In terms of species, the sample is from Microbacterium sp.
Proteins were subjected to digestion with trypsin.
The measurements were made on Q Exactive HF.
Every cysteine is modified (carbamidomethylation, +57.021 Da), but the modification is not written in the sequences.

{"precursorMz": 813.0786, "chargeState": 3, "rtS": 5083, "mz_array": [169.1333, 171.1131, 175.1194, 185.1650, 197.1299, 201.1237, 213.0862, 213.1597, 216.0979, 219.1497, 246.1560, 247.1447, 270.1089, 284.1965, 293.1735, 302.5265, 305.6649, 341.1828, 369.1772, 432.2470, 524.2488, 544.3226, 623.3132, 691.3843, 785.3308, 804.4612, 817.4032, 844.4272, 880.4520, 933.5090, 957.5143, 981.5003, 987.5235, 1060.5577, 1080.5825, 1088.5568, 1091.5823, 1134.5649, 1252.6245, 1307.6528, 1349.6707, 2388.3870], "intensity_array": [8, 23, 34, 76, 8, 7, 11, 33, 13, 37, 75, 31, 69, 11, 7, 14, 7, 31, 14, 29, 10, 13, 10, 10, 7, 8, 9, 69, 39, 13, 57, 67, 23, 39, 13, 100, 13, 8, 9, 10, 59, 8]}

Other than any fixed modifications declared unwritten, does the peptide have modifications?
No reportable modification.

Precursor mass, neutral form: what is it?
Applying (m/z − 1.00728) × 3 yields 2436.214 Da.

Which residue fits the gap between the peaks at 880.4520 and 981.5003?
The two peaks differ by 101.0483; this matches threonine (T), residue mass 101.0477.

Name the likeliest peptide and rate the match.
RVQFTPDLMPGDVTGSLVYDAR
Posterior probability: 0.99

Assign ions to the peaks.
ion	m/z
y(1)	175.1194
y(2)	246.1560
y(4)	524.2488
y(5)	623.3132
y(8)	880.4520
y(9)	981.5003
y(12)	1252.6245
y(13)	1349.6707
b(7)	844.4272
b(8)	957.5143
b(9)	1088.5568
a(9)	1060.5577
internal-LV-CO	185.1650
internal-VT	201.1237
internal-PD	213.0862
internal-LV	213.1597
internal-PGD	270.1089
internal-PGDV	369.1772
Probably mixed in: VFATDSAELFAGAGLR, 2+, precursor 812.92. Ions: b(2) 247.1447, y(6) 544.3226, y(7) 691.3843, y(11) 1091.5823, y(13) 1307.6528